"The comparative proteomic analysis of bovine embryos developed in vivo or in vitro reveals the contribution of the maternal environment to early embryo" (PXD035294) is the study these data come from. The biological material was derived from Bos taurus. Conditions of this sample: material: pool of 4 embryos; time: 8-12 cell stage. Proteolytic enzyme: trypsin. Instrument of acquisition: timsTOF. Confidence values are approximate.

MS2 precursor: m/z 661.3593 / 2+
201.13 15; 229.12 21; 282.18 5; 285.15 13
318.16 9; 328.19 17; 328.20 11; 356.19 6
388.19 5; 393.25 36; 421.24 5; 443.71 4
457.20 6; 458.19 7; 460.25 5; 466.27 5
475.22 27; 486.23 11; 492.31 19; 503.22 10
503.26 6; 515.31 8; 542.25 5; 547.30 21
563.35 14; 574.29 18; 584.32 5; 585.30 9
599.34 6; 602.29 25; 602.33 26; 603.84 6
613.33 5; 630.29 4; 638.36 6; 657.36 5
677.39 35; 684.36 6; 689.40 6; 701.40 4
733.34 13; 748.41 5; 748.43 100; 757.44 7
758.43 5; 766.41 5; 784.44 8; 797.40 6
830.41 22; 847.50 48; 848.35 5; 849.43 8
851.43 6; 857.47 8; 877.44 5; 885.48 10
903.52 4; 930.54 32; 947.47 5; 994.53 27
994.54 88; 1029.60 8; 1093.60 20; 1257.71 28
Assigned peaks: y(3) +FVK at 393.25, y(4) +V at 492.31, y(5) +A at 563.35, y(6) +N at 677.39, y(7) +A at 748.43, y(8) +V at 847.50, y(9) +M[+15.9949] at 994.54, y(10) +V at 1093.60, y(10)++ at 547.30, y(11)++ +I at 603.84, b(2) +DI at 229.12, b(3) +V at 328.19, b(4) +M[+15.9949] at 475.22, b(5) +V at 574.29, b(8) +ANA at 830.41, y(9)-CH4SO at 930.54, y(10)-CH4SO at 1029.60, y(10)-CH4SO++ at 515.31, b(8)-CH4SO at 766.41
Candidate: DIVM[+15.9949]VANAVFVK 0.99
Mods: oxidation on M4 | Monoisotopic mass: 1320.7112 Da | Bond coverage: 9 of 11 | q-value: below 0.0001 | Protein's organism: Bos taurus | Observed mass: 1320.704 Da | Order taken from the database: F10-K12